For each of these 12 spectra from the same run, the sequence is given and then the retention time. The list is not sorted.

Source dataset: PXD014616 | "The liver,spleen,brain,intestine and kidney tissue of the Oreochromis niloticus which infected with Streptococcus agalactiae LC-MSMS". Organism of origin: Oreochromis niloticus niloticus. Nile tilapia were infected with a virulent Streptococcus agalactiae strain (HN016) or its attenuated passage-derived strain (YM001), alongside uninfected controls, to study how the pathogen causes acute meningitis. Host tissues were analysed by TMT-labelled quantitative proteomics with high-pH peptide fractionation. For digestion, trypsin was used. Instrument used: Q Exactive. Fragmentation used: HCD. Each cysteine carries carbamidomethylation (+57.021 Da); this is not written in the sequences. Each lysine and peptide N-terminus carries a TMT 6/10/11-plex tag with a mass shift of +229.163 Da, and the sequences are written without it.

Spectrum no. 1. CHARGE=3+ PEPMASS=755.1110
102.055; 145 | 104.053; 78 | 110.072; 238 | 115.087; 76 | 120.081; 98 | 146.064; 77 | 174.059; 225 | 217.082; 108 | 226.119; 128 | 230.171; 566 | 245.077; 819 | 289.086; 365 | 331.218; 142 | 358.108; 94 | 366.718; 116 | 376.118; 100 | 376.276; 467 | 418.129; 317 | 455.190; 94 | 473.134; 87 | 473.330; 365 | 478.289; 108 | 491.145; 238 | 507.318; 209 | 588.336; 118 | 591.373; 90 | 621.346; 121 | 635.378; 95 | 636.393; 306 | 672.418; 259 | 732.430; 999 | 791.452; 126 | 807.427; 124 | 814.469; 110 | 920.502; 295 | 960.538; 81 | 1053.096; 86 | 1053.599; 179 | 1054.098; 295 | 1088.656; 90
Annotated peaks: 376.276 y(1) +K | 636.393 y(3) +PY | 1088.656 y(7) | 672.418 y(9)^2 +VR | 331.218 b(1) +T | 478.289 b(2) +F | 591.373 b(3) +L | 791.452 b(5) +AE | 920.502 b(6) +E | 588.336 b(8)^2 +VR | 814.469 b(12)^2 | 102.055 imm E | 120.081 imm F | 230.171 cleaved tag
Best candidate: TFLAEEVRPLLEPYK
Certainty: very likely
Other possibilities: TFLAEEVRPLLEYPK (long shot)
These differ by one swap of neighbours.
Recorded at 78.0 min

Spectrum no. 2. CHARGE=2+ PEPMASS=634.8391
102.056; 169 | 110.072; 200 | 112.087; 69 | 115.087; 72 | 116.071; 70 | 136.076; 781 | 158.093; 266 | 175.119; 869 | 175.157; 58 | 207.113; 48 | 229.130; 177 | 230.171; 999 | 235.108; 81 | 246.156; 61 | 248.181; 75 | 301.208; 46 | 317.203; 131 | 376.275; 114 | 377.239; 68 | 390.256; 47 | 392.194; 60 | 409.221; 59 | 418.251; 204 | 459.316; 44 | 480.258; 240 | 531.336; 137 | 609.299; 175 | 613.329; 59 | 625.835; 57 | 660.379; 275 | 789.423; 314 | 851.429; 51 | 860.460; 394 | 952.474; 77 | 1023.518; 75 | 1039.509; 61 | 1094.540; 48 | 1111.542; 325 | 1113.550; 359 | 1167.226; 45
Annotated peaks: 175.119 y(1) +R | 246.156 y(2) +A | 409.221 y(3) +Y | 480.258 y(4) +A | 609.299 y(5) +E | 851.429 y(7) +IE | 952.474 y(8) +T | 317.203 b(1) +S | 418.251 b(2) +T | 531.336 b(3) +I | 660.379 b(4) +E | 789.423 b(5) +E | 860.460 b(6) +A | 1023.518 b(7) +Y | 158.093 y(1)-NH3 | 229.130 y(2)-NH3 | 392.194 y(3)-NH3 | 390.256 a(2) | 625.835 p-H2O^2 | 207.113 internal AY-CO | 235.108 internal AY | 102.056 imm E | 112.087 imm R-NH3 | 136.076 imm Y | 230.171 cleaved tag
Best candidate: STIEEAYAR
Certainty: near certain
Other possibilities: none found
Recorded at 35.6 min

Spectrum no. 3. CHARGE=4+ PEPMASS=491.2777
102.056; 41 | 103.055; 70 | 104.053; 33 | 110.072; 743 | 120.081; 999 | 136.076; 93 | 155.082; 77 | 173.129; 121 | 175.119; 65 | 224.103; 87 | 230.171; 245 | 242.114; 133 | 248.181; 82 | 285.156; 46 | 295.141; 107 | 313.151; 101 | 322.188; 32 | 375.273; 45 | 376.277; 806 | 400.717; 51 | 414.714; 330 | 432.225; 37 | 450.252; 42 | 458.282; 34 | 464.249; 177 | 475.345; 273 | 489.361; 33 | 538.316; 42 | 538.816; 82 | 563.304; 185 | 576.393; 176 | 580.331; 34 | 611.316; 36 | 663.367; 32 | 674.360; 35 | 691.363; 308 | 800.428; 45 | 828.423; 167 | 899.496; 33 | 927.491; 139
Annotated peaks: 376.277 y(1) +K | 475.345 y(2) +V | 576.393 y(3) +T | 563.304 b(3) +FAD | 691.363 b(4) +Q | 828.423 b(5) +H | 414.714 b(5)^2 | 927.491 b(6) +V | 464.249 b(6)^2 | 611.316 b(10)-H2O^2 | 663.367 a(4) | 800.428 a(5) | 899.496 a(6) | 155.082 internal PG | 224.103 internal PGS-H2O | 242.114 internal PGS | 313.151 internal PGSA | 110.072 imm H | 120.081 imm F | 230.171 cleaved tag
Best candidate: FADQHVPGSAFTVK
Certainty: near certain
Other possibilities: none found
Recorded at 53.7 min

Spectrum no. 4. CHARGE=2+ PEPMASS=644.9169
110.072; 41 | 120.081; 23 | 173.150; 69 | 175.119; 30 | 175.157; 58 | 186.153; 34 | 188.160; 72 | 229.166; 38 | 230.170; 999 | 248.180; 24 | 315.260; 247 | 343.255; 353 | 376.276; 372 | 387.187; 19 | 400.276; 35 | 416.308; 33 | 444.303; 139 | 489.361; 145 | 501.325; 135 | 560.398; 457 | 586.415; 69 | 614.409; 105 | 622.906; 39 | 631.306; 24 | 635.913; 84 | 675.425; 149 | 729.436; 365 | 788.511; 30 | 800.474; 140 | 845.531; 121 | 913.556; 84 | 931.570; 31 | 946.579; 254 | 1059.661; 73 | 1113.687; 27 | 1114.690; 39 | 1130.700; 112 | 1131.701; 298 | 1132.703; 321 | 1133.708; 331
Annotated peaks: 376.276 y(1) +K | 489.361 y(2) +L | 560.398 y(3) +A | 675.425 y(4) +D | 788.511 y(5) +I | 845.531 y(6) +G | 946.579 y(7) +T | 343.255 b(1) +L | 444.303 b(2) +T | 501.325 b(3) +G | 614.409 b(4) +I | 729.436 b(5) +D | 800.474 b(6) +A | 913.556 b(7) +L | 315.260 a(1) | 416.308 a(2) | 586.415 a(4) | 635.913 p-H2O^2 | 387.187 internal TGID | 230.170 cleaved tag
Best candidate: LTGIDALK
Certainty: near certain
Other possibilities: none found
Recorded at 59.6 min

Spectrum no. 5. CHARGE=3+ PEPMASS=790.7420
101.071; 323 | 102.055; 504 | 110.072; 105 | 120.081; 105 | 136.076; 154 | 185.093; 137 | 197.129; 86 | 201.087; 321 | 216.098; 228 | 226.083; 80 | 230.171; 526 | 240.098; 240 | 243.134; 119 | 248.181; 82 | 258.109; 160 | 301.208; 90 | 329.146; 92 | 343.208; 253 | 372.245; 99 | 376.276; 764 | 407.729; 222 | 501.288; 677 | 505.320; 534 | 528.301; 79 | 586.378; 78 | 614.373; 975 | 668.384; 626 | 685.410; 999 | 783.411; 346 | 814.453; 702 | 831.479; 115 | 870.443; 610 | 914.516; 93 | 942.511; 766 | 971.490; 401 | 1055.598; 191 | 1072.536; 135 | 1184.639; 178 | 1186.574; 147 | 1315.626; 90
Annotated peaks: 376.276 y(1) +K | 505.320 y(2) +E | 668.384 y(3) +Y | 783.411 y(4) +D | 870.443 y(5) +S | 971.490 y(6) +T | 1072.536 y(7) +T | 1186.574 y(8) +N | 1315.626 y(9) +E | 301.208 b(1) +A | 372.245 b(2) +A | 501.288 b(3) +E | 614.373 b(4) +I | 685.410 b(5) +A | 814.453 b(6) +E | 942.511 b(7) +Q | 1055.598 b(8) +L | 1184.639 b(9) +E | 586.378 a(4) | 914.516 a(7) | 201.087 internal AE | 216.098 internal NT | 240.098 internal EQ-H2O | 243.134 internal EI | 258.109 internal EQ | 329.146 internal AEQ | 101.071 imm Q | 102.055 imm E | 136.076 imm Y | 230.171 cleaved tag
Best candidate: AAEIAEQLENTTSDYEK
Certainty: near certain
Other possibilities: none found
Recorded at 74.3 min

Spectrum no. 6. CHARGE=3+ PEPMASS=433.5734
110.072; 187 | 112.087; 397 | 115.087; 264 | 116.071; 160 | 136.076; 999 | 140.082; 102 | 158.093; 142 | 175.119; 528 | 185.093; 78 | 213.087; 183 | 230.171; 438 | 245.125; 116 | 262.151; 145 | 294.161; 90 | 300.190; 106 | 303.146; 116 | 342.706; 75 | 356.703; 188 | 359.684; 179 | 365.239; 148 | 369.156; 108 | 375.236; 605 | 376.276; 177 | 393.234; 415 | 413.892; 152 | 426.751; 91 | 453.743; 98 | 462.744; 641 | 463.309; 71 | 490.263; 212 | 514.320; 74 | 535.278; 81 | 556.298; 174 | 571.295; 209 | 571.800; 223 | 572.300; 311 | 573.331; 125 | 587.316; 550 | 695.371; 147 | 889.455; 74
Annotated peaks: 175.119 y(1) +R | 262.151 y(2) +S | 375.236 y(3) +L | 490.263 y(4) +D | 587.316 y(5) +P | 294.161 y(5)^2 | 453.743 y(7)^2 +YR | 393.234 b(1) +Y | 556.298 b(2) +Y | 356.703 b(3)^2 +R | 462.744 b(5)^2 +PD | 158.093 y(1)-NH3 | 245.125 y(2)-NH3 | 889.455 y(7)-NH3 | 695.371 b(3)-NH3 | 365.239 a(1) | 185.093 internal PD-CO | 213.087 internal PD | 112.087 imm R-NH3 | 136.076 imm Y | 230.171 cleaved tag
Best candidate: YYRPDLSR
Certainty: near certain
Other possibilities: none found
Recorded at 32.3 min

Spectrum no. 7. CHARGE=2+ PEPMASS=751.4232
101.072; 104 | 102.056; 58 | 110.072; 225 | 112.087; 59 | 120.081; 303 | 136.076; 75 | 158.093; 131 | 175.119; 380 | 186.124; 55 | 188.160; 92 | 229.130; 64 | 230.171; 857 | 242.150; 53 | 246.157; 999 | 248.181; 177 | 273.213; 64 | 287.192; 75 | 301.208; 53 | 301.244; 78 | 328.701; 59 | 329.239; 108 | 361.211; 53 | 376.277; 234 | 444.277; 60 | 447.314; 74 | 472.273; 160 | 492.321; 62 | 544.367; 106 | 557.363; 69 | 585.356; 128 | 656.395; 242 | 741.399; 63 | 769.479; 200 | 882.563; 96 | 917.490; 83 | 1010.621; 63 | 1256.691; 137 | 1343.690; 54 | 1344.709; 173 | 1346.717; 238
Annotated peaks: 175.119 y(1) +R | 246.157 y(2) +A | 917.490 y(8) | 287.192 b(1) +G | 472.273 b(3) +GQ | 585.356 b(4) +I | 656.395 b(5) +A | 769.479 b(6) +L | 882.563 b(7) +L | 1010.621 b(8) +Q | 1256.691 b(10) +MD | 158.093 y(1)-NH3 | 229.130 y(2)-NH3 | 444.277 a(3) | 557.363 a(4) | 242.150 internal QI | 101.072 imm Q | 112.087 imm R-NH3 | 230.171 cleaved tag
Best candidate: GGQIALLQMDAR
Certainty: near certain
Other possibilities: none found
Recorded at 59.5 min

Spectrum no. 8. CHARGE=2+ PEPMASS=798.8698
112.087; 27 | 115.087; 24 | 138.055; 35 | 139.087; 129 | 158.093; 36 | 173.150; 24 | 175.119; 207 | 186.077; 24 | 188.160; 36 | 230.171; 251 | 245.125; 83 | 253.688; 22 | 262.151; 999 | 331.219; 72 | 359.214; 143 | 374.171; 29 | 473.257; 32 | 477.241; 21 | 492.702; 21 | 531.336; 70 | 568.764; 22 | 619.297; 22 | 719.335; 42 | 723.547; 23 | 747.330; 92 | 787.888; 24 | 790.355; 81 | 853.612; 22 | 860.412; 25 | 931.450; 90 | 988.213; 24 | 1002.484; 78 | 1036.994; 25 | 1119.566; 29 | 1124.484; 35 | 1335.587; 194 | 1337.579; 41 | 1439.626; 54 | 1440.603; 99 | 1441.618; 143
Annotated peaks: 175.119 y(1) +R | 262.151 y(2) +S | 1124.484 y(10) | 359.214 b(1) +E | 473.257 b(2) +N | 747.330 b(4) +NC | 860.412 b(5) +I | 931.450 b(6) +A | 1002.484 b(7) +A | 1335.587 b(10) +MSD | 158.093 y(1)-NH3 | 245.125 y(2)-NH3 | 331.219 a(1) | 719.335 a(4) | 790.355 p-NH3^2 | 112.087 imm R-NH3 | 230.171 cleaved tag
Best candidate: ENNCIAAMSDSR
Certainty: near certain
Other possibilities: none found
Recorded at 35.6 min

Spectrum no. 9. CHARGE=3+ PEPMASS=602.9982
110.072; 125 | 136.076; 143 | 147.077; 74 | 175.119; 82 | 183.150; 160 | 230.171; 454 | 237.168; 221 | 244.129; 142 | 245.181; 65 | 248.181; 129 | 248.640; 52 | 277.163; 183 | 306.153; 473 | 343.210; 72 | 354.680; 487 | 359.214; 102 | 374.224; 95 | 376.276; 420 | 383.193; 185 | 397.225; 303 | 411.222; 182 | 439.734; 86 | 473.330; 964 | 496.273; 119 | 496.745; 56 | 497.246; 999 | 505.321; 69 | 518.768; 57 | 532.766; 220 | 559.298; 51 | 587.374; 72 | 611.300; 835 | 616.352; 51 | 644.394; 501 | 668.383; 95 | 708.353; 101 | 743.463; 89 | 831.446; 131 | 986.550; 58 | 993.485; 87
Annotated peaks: 376.276 y(1) +K | 473.330 y(2) +P | 237.168 y(2)^2 | 587.374 y(3) +N | 644.394 y(4) +G | 743.463 y(5) +V | 986.550 y(8) +GDA | 359.214 b(1) +E | 496.273 b(2) +H | 248.640 b(2)^2 | 611.300 b(3) +D | 306.153 b(3)^2 | 708.353 b(4) +P | 354.680 b(4)^2 | 411.222 b(5)^2 +I | 439.734 b(6)^2 +G | 993.485 b(7) +D | 497.246 b(7)^2 | 532.766 b(8)^2 +A | 383.193 internal DPIG | 110.072 imm H | 230.171 cleaved tag
Best candidate: EHDPIGDAVGNPK
Certainty: near certain
Other possibilities: none found
Recorded at 37.9 min

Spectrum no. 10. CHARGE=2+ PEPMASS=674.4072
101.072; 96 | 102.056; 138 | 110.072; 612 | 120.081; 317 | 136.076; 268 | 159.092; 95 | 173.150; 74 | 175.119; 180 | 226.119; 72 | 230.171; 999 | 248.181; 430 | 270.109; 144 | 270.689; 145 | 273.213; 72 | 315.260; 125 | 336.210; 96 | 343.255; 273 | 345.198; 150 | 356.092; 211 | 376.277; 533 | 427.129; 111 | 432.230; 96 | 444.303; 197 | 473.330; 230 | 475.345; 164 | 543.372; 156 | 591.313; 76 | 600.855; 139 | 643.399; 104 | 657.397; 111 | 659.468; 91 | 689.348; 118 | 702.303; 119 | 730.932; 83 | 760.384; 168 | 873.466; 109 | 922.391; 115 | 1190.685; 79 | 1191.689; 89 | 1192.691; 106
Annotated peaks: 376.277 y(1) +K | 475.345 y(2) +V | 659.468 y(4) +AL | 345.198 b(1) +D | 432.230 b(2) +S | 689.348 b(4) +WA | 760.384 b(5) +A | 873.466 b(6) +L | 159.092 imm W | 230.171 cleaved tag
Best candidate: DSWAALVK
Certainty: near certain
Other possibilities: none found
Recorded at 66.1 min

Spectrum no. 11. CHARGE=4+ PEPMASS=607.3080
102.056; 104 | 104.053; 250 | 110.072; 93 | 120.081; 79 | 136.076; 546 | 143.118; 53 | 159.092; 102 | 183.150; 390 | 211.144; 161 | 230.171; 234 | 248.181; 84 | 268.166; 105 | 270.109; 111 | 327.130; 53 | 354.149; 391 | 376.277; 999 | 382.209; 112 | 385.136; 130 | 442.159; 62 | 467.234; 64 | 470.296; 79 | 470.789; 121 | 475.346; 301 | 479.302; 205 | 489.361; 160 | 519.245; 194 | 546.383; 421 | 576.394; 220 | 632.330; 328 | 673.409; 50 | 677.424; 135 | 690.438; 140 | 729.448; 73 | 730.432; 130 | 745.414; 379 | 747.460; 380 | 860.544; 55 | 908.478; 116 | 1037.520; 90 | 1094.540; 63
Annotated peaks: 376.277 y(1) +K | 489.361 y(2) +I | 546.383 y(3) +G | 677.424 y(4) +M | 519.245 b(2) +CE | 632.330 b(3) +L | 745.414 b(4) +L | 908.478 b(5) +Y | 1037.520 b(6) +E | 1094.540 b(7) +G | 270.109 internal PGD | 327.130 internal GPGD | 385.136 internal PGDD | 102.056 imm E | 104.053 imm M | 136.076 imm Y | 230.171 cleaved tag
Best candidate: CELLYEGPGDDEAAMGIK
Certainty: near certain
Other possibilities: none found
Recorded at 73.8 min

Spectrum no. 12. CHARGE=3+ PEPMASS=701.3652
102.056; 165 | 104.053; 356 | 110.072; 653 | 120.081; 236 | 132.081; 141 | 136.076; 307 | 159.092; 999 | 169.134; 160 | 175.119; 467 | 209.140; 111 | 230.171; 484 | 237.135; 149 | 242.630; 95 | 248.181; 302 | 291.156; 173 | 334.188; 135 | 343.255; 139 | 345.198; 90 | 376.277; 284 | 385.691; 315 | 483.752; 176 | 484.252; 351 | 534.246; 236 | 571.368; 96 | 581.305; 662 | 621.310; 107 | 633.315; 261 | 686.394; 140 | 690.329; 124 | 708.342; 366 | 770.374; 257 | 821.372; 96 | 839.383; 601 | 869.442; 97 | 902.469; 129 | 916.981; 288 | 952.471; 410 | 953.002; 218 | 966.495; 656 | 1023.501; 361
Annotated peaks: 175.119 y(1) +R | 534.246 y(4) +QAC | 633.315 y(5) +V | 770.374 y(6) +H | 385.691 y(6)^2 | 869.442 y(7) +V | 966.495 y(8) +P | 483.752 y(8)^2 | 345.198 b(1) +D | 621.310 b(3) +FE | 708.342 b(4) +S | 839.383 b(5) +M | 952.471 b(6) +L | 1023.501 b(7) +A | 690.329 b(4)-H2O | 821.372 b(5)-H2O | 209.140 internal VH-CO | 237.135 internal VH | 334.188 internal PVH | 102.056 imm E | 104.053 imm M | 110.072 imm H | 120.081 imm F | 230.171 cleaved tag
Best candidate: DFESMLALPVHVQACR
Certainty: near certain
Other possibilities: none found
Recorded at 74.8 min